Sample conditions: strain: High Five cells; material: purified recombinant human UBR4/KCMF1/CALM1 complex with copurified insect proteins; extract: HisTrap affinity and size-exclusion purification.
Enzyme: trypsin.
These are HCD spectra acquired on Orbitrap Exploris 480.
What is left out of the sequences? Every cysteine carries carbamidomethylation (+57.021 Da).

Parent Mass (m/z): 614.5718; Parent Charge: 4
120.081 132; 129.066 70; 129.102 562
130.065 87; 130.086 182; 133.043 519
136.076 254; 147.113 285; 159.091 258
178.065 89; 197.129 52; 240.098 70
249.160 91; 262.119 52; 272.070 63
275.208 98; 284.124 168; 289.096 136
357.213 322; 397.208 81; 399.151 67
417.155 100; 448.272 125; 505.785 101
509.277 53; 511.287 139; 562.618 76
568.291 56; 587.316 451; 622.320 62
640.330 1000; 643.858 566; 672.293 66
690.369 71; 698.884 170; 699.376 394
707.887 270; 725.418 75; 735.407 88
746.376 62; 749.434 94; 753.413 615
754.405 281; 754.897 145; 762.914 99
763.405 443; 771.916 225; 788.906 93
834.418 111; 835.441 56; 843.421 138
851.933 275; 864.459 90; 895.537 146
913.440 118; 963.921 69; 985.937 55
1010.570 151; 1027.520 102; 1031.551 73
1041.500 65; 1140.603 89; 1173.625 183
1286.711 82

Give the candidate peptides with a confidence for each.
KLDPGEICQQLYDTIRSYKK
Probability: 0.99
Alternative assignments: none in contention

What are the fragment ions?
ion	m/z
b6	640.330
b7	753.413
y10(2+)	643.858
y1-18	129.102
imm. C(cam)	133.043
y9(2+)	587.316
y12-17(2+)	763.405
y11-17(2+)	699.376
b3	357.213
y1	147.113
y13(2+)	851.933
y11(2+)	707.887
imm. Y	136.076
y12(2+)	771.916
y9	1173.625
y1-17	130.086
y11-18(2+)	698.884
int. PGE	284.124
y8	1010.570
y7	895.537
b5	511.287
y13-17(2+)	843.421
int. CQ	289.096
y7(2+)	448.272
b8	913.440
y8(2+)	505.785
int. CQQ	417.155
y12-18(2+)	762.914
y2	275.208
b7-18	735.407
y10	1286.711
int. PGEI	397.208
a7	725.418
int. DPGE	399.151
b9	1041.500
b6-18	622.320
y13(3+)	568.291

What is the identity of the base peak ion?
The signal at m/z 640.330 is annotated b6: the first 6 residues (KLDPGE), charge 1+.

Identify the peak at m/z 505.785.
m/z 505.785 is y8(2+): the last 8 residues (DTIRSYKK), charge 2+.